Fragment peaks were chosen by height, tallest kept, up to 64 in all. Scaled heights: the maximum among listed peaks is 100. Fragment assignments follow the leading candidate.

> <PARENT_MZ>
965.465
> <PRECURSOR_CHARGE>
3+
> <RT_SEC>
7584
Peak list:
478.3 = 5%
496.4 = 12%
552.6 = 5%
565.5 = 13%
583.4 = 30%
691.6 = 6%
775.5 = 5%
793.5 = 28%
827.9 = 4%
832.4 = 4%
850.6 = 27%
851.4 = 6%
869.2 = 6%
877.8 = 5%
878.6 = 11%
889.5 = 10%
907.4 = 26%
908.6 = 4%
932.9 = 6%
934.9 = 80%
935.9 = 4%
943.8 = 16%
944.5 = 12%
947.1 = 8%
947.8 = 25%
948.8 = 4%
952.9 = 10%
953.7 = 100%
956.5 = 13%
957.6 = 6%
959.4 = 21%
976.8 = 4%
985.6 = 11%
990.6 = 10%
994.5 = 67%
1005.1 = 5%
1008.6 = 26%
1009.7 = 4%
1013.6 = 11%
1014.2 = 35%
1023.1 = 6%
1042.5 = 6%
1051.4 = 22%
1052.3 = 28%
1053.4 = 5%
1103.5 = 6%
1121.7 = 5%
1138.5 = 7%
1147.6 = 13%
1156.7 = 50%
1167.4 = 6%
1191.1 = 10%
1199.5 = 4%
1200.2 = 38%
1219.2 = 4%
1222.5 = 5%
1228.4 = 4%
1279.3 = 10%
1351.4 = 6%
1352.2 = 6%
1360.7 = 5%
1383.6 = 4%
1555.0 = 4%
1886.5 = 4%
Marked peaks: 496.4 -> y4; 583.4 -> y5 +S; 793.5 -> y7 +PI; 850.6 -> y8 +G; 907.4 -> y9 +G; 1008.6 -> y10 +T; 1121.7 -> y11 +L; 691.6 -> b4; 953.7 -> b6 +DF; 1383.6 -> b10; 943.8 -> b15 2+; 994.5 -> b16 2+ +T; 1023.1 -> b17 2+ +G; 1051.4 -> b18 2+ +G; 1156.7 -> b20 2+ +PI; 1200.2 -> b21 2+ +S; 1279.3 -> b23 2+ +GT; 1360.7 -> b24 2+ +Y; 478.3 -> y4-H2O; 565.5 -> y5-H2O; 775.5 -> y7-H2O; 832.4 -> y8-H2O; 889.5 -> y9-H2O; 990.6 -> y10-H2O; 1103.5 -> y11-H2O; 878.6 -> b14-H2O 2+; 934.9 -> b15-H2O 2+; 985.6 -> b16-H2O 2+; 1014.2 -> b17-H2O 2+; 1042.5 -> b18-H2O 2+; 1147.6 -> b20-H2O 2+; 1191.1 -> b21-H2O 2+; 851.4 -> y8 isotope; 908.6 -> y9 isotope; 1009.7 -> y10 isotope
Peptide matches:
* (tmt)-SFQVDFVDDTDSSTLTGGPISGTYR, probability 99%
Elemental formula: C123[13C]4H193N30[15N]O46
Share of listed intensity explained: 75%
Organism: Sparus aurata
Precursor neutral mass: 2893.373 Da
Stretches of unproven order: S1-V4, D5-F6, V7-T10, D11-T14, P19-I20, G22-T23

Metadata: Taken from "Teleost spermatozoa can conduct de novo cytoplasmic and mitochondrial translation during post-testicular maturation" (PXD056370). Species sampled: Sparus aurata. Proteolytic enzyme: trypsin. Fragmentation: CID. MS2 resolution: low (0.5 m/z tolerance).